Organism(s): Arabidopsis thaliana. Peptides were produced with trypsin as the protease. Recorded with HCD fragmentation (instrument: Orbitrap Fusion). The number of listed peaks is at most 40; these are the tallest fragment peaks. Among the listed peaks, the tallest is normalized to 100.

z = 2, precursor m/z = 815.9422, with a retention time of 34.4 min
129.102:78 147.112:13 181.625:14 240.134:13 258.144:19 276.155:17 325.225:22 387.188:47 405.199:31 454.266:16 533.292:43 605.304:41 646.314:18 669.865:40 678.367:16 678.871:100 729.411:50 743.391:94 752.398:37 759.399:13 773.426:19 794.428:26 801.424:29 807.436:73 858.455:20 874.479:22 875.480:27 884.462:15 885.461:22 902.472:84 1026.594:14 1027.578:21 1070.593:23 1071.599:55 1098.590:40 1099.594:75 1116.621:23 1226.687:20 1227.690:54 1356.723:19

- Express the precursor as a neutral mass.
  Subtract 1.00728 from the m/z and multiply the result by 2: 1629.870 Da.

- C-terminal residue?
  Lysine, i.e. K.

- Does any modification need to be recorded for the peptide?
  The answer is no.

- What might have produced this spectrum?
    REFTAPVTPVKEEK: 99%

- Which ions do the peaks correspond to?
  y1-H2O+ at 129.102, y1+ at 147.112, y2-H2O+ at 258.144, y2+ at 276.155, int PVK at 325.225, y3-H2O+ at 387.188, y3+ at 405.199, int PVKE at 454.266, y4+ at 533.292, b5+ at 605.304, b12++ at 678.367, y6+ at 729.411, a7+ at 773.426, b7+ at 801.424, parent-NH3++ at 807.436, a8+ at 874.479, b8-H2O+ at 884.462, b8+ at 902.472, a10+ at 1070.593, b10+ at 1098.590, b11+ at 1226.687

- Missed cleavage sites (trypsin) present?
  2 missed: after R1 and K11.